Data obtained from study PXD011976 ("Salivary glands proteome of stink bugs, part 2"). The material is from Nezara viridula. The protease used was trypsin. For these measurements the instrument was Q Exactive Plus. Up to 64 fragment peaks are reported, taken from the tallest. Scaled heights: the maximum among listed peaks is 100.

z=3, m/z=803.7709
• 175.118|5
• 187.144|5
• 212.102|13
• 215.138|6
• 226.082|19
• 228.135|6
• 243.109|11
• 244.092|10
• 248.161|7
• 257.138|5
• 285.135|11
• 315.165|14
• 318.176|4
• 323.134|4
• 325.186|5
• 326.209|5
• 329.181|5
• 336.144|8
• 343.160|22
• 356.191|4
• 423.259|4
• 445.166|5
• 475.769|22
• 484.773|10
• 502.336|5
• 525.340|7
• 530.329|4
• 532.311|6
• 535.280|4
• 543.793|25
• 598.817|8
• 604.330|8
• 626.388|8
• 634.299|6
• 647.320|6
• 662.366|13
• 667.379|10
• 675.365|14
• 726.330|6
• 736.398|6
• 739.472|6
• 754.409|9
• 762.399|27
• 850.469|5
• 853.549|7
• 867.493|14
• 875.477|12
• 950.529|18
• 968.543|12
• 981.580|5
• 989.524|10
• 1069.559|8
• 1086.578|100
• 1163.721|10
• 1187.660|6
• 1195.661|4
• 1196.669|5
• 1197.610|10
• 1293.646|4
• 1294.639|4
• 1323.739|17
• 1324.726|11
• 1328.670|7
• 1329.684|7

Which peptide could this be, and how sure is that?
[Acetyl]-SNVKPVSITLNQPNLSAQDLTK (confidence 0.99)

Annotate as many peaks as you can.
248.161  y2+
604.330  y5+
675.365  y6+
762.399  y7+
875.477  y8+
989.524  y9+
1086.578  y10+
543.793  y10++
1328.670  y12+
244.092  b2+
343.160  b3+
667.379  b6+
754.409  b7+
867.493  b8+
968.543  b9+
484.773  b9++
1195.661  b11+
662.366  b12++
329.181  y6-H2O++
1069.559  y10-NH3+
535.280  y10-NH3++
1197.610  y11-NH3+
598.817  y11-H2O++
226.082  b2-H2O+
325.186  b6-H2O++
736.398  b7-H2O+
850.469  b8-NH3+
950.529  b9-H2O+
475.769  b9-H2O++
532.311  b10-H2O++
315.165  a3+
187.144  internal IT-CO
212.102  internal PN
215.138  internal IT
228.135  internal LN
243.109  internal NQ
356.191  internal LNQ
1196.669  b11+ 13C
1329.684  y12+ 13C

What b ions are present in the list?
b2, b3, b6, b7, b8, b9, b11 and b12.

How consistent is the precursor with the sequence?
Theoretical m/z = 803.7710, thus error = -0.1 ppm.